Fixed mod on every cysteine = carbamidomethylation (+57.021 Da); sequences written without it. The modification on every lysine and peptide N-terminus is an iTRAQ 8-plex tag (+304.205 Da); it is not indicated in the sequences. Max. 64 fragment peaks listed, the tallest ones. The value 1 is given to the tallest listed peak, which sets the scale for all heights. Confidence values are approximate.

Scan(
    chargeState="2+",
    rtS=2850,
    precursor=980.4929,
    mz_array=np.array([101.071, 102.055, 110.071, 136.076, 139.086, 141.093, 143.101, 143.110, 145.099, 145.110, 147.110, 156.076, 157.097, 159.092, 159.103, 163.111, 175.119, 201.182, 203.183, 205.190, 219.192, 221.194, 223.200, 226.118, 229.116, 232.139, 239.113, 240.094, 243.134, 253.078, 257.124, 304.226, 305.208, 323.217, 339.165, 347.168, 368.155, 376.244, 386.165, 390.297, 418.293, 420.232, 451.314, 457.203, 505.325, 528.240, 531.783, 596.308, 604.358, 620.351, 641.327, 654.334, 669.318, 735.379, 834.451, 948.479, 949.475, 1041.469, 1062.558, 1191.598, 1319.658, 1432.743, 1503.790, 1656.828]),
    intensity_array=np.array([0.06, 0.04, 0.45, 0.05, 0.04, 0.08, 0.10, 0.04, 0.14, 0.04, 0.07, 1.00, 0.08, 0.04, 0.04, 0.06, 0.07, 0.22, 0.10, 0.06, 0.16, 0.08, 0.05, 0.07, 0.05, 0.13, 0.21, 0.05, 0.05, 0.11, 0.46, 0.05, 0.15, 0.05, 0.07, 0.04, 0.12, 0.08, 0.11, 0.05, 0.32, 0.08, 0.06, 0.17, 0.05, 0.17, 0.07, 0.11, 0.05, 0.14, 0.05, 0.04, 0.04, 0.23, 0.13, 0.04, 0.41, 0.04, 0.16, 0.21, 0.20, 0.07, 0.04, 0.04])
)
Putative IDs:
#1 LSDDVDLEQIAAETH | confident
Modifications: only the fixed ones | Elemental formula: C76[13C]7H134N21[15N]O32 | Calculated mass: 1958.9740 Da | Precursor error: -1.4 ppm | Share of listed intensity explained: 63% | Cleavages seen: 14 of 14 | Taxon: Penaeus vannamei | Termini: one end was not made by the enzyme
Fragment ions:
101.071 imm Q
102.055 imm E
110.071 imm H
156.076 y1
229.116 internal DL
239.113 y2-H2O
243.134 internal LE
257.124 y2
368.155 y3-H2O
386.165 y3
390.297 a1
418.293 b1
457.203 y4
505.325 b2
528.240 y5
620.351 b3
641.327 y6
735.379 b4
834.451 b5
949.475 b6
1062.558 b7
1191.598 b8
1319.658 b9
1432.743 b10
1503.790 b11

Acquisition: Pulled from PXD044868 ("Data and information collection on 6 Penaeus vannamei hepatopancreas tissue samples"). Sample source (organism): Penaeus vannamei. Conditions of this sample: material: hepatopancreas; treatment: white spot syndrome virus infection; time: 12 h post infection. For digestion, trypsin was used. The peptides were measured on Q Exactive HF.